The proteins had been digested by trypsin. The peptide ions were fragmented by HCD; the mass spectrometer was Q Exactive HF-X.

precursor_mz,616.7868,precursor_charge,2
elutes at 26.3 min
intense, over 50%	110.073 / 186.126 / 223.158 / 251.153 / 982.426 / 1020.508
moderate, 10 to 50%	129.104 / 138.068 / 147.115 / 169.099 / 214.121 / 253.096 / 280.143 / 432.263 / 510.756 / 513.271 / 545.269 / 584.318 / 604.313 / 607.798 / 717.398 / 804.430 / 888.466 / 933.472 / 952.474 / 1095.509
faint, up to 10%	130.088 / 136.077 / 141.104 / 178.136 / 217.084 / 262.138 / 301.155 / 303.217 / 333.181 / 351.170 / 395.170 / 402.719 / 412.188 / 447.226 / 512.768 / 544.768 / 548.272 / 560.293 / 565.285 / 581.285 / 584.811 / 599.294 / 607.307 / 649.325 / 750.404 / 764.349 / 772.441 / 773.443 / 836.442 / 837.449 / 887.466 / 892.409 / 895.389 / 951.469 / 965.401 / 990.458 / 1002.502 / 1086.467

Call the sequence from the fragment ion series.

The precursor at m/z 616.7868, charge 2+, has a neutral mass of 1231.559 Da.

y ions read from the C-terminal end; the starting point is water plus a proton (19.018):
y1 147.115: +128.097 = K
y2 262.138: +115.023 = D
y3 333.181: +71.043 = A
y4 447.226: +114.045 = N
y5 548.272: +101.046 = T
y6 649.325: +101.053 = T
y7 764.349: +115.024 = D
y8 895.389: +131.040 = M
y9 982.426: +87.037 = S
y10 1095.509: +113.083 = L/I
Last y ion to whole peptide (MH+): 137.06 = H

b series, N-terminal residue first, counted from a proton (1.007):
b2 251.153: +250.146 = a mass that would fit H + L/I
b ion 1086.467: +835.314 = an unresolved gap
Step from the last b ion to MH+ less water: 128.09 = K

The peptide in the match is HISMDTTNADK, at 1231.550 Da by calculation. Caveat: nothing in these steps tells L from I.

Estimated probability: 0.99
Peak identities:
147.12: y1
262.14: y2
333.18: y3
447.23: y4
548.27: y5
649.33: y6
764.35: y7
895.39: y8
982.43: y9
1095.51: y10
251.15: b2
1086.47: b10
129.10: y1-H2O
130.09: y1-NH3
965.40: y9-NH3
223.16: a2
110.07: immonium H